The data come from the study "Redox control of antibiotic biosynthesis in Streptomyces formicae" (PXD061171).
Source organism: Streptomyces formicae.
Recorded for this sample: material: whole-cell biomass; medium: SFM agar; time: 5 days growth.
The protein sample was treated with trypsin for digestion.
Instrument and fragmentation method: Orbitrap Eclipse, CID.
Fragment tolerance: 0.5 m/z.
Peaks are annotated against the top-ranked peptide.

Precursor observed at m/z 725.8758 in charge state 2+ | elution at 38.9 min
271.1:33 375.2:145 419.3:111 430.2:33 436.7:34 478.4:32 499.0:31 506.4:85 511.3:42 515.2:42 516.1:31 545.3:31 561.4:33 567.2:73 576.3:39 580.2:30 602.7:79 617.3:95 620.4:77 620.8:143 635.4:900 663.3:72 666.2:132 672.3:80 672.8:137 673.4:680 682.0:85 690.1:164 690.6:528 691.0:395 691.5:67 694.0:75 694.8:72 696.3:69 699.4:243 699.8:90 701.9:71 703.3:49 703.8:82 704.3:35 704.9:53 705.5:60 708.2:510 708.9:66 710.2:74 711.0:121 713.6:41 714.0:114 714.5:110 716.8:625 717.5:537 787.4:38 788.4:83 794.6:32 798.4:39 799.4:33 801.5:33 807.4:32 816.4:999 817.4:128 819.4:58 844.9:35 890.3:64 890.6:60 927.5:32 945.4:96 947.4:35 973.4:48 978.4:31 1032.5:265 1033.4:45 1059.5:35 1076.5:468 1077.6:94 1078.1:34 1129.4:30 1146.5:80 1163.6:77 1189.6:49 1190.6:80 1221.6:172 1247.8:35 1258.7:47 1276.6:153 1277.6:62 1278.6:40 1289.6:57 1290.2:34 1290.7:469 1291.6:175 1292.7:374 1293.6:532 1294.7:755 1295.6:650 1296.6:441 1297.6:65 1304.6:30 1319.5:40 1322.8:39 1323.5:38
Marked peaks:
- 816.4: y8
- 635.4: b3
- 716.8: parent-H2O 2+
- 1076.5: b8
- 1032.5: y10
- 1276.6: b10
- 375.2: y3
- 817.4: y8 iso1
- 419.3: b1
- 714.5: b4-H2O
- 945.4: y9
- 617.3: b3-H2O
- 1077.6: b8 iso1
- 506.4: b2
- 1146.5: b9-NH3
- 1163.6: b9
- 1277.6: b10 iso1
- 890.6: b6
- 819.4: b5
- 1258.7: b10-H2O
- 1033.4: y10 iso1
- 798.4: y8-H2O
- 1059.5: b8-NH3
- 947.4: b7
- 801.5: b5-H2O
- 927.5: y9-H2O
Proposed peptides:
- (+304.21)-NSEPSAGESLR 99%
Theoretical neutral mass: 1449.7384 Da
Source protein: HD family phosphohydrolase (KY5_6435c, A0A291QJ24)
Order not shown by the fragments: P4-S5